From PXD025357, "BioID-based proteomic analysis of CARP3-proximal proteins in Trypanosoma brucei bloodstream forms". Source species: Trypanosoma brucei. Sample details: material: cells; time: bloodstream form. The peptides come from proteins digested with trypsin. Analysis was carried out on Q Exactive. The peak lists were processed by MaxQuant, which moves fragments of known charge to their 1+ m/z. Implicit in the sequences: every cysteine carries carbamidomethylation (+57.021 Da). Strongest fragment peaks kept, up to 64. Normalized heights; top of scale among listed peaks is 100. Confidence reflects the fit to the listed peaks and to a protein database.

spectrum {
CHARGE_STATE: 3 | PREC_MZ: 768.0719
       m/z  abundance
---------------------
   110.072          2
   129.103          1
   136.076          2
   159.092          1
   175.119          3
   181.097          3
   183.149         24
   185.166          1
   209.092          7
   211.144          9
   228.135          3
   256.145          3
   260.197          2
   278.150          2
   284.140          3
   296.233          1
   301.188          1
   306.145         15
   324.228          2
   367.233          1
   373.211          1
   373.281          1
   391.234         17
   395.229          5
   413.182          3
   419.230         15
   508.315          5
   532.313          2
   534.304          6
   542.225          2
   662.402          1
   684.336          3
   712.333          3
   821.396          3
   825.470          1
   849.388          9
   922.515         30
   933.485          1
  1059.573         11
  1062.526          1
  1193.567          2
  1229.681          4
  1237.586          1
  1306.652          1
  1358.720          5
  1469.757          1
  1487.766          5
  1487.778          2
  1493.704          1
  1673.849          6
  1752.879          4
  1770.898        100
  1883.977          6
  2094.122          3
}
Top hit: [-17.0265]-QPPLLPWEEGLHPYKPVYR [99%]
Mods: cyclisation to pyroglutamate on the N-terminus; Elemental formula: C112H160N26O27; Theoretical neutral mass: 2301.1946 Da; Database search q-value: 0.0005; Protein match: Peptidase M20/M25/M40, putative (Tb06.28F21.350, Q581E8); Protein positions: 103-121; Taxon: Trypanosoma brucei; Neutral mass: 2301.194 Da; Residues the ladder does not order: Q1-P2, G10-L11, V17-Y18
Fragment matches: 175.119: y1+ +R; 534.304: y4+ +PVY; 662.402: y5+ +K; 825.470: y6+ +Y; 922.515: y7+ +P; 1059.573: y8+ +H; 1229.681: y10+ +GL; 1358.720: y11+ +E; 1487.766: y12+ +E; 1673.849: y13+ +W; 1770.898: y14+ +P; 1883.977: y15+ +L; 2094.122: y17+ +PL; 209.092: b2+ +[-17.0265]-QP; 306.145: b3+ +P; 419.230: b4+ +L; 532.313: b5+ +L; 933.485: b16++; 1469.757: y12-H2O+; 1752.879: y14-H2O+; 181.097: a2+; 278.150: a3+; 391.234: a4+; 183.149: internal-PL-CO; 211.144: internal-PL; 256.145: internal-PW-CO; 284.140: internal-PW; 324.228: internal-PLL; 413.182: internal-PWE; 542.225: internal-PWEE; 712.333: internal-PWEEGL; 110.072: imm. H; 136.076: imm. Y; 159.092: imm. W